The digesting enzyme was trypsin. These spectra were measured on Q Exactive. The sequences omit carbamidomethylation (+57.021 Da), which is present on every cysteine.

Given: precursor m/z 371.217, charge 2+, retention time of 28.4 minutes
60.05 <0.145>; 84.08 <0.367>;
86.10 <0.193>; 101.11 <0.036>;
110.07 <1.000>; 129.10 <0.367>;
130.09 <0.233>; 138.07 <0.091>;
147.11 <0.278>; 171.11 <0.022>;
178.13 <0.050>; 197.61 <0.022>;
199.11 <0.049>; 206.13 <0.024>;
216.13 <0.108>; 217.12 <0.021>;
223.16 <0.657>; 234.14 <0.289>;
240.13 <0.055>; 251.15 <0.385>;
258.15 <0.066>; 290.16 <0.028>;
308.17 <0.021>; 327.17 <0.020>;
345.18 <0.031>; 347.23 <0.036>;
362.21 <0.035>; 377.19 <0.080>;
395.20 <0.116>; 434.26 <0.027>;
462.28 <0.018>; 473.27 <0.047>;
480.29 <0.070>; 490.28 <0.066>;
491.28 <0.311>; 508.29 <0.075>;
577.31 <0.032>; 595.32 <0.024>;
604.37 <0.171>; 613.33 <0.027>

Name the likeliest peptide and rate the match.
HIGSLSK
Confidence: very strong, 99%

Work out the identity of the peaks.
147.11 = y1, 234.14 = y2, 347.23 = y3, 434.26 = y4, 491.28 = y5, 604.37 = y6, 251.15 = b2, 308.17 = b3, 395.20 = b4, 508.29 = b5, 595.32 = b6, 129.10 = y1-H2O, 130.09 = y1-NH3, 216.13 = y2-H2O, 217.12 = y2-NH3, 473.27 = y5-H2O, 290.16 = b3-H2O, 377.19 = b4-H2O, 490.28 = b5-H2O, 577.31 = b6-H2O, 223.16 = a2, 480.29 = a5, 362.21 = precursor-H2O(2+), 171.11 = IG internal, 240.13 = IGS-H2O internal, 258.15 = IGS internal, 345.18 = GSLS internal, 60.05 = imm S, 84.08 = imm K-NH3, 86.10 = imm L/I, 101.11 = imm K, 110.07 = imm H

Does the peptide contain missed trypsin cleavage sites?
Count: 0.